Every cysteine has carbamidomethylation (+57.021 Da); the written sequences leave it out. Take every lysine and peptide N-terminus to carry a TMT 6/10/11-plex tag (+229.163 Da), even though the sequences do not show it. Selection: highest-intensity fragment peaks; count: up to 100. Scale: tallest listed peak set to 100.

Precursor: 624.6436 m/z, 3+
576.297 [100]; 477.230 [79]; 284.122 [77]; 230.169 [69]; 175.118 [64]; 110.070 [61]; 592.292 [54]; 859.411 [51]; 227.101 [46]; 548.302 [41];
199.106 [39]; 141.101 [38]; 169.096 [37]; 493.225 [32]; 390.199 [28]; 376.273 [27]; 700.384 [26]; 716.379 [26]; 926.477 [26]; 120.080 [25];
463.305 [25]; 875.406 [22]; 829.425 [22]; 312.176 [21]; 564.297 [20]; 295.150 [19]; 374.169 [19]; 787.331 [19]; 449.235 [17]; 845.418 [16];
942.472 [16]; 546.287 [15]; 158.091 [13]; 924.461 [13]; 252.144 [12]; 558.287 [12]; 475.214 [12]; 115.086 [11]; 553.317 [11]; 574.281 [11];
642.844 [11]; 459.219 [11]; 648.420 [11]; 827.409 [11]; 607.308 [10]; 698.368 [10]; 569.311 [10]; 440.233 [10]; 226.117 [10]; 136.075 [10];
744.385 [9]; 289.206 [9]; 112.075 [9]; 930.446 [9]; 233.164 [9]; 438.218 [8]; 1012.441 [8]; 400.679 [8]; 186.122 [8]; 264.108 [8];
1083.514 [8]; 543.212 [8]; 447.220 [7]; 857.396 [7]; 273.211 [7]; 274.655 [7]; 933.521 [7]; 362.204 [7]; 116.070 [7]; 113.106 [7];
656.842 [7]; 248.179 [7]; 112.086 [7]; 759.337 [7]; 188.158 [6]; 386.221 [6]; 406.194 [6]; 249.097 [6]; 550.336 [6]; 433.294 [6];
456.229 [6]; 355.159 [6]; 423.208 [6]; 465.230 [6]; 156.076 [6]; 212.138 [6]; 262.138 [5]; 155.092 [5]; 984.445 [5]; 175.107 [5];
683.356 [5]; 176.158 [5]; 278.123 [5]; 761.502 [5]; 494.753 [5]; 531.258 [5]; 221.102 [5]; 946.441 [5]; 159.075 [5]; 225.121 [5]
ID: CSVPADAP[Oxidation]EFIQHR
Certainty: medium
Alternatives: CSVP[Oxidation]ADAPEFIQHR - very low
The site of the modification is ambiguous.
Neutral mass: 1870.909 Da
What each peak is, assuming the first: y1 (175.12) | y2 (312.18) | y3 (440.23) | y4 (553.32) | y5 (700.38) | y6 (829.43) | y7 (942.47) | b1 (390.20) | b2 (477.23) | b3 (576.30) | b5 (744.39) | b6 (859.41) | b7 (930.45) | y1-NH3 (158.09) | y2-NH3 (295.15) | y3-NH3 (423.21) | y5-NH3 (683.36) | y7-H2O (924.46) | b2-H2O (459.22) | b3-H2O (558.29) | a1 (362.20) | a2 (449.24) | a3 (548.30) | int PA-CO (141.10) | int PA (169.10) | int PAD (284.12) | int PADA (355.16) | imm(H) (110.07) | imm(R-NH3) (112.09) | imm(F) (120.08) | intact tag (230.17)

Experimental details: The peptides result from digestion with trypsin. MS/MS fragmentation: HCD.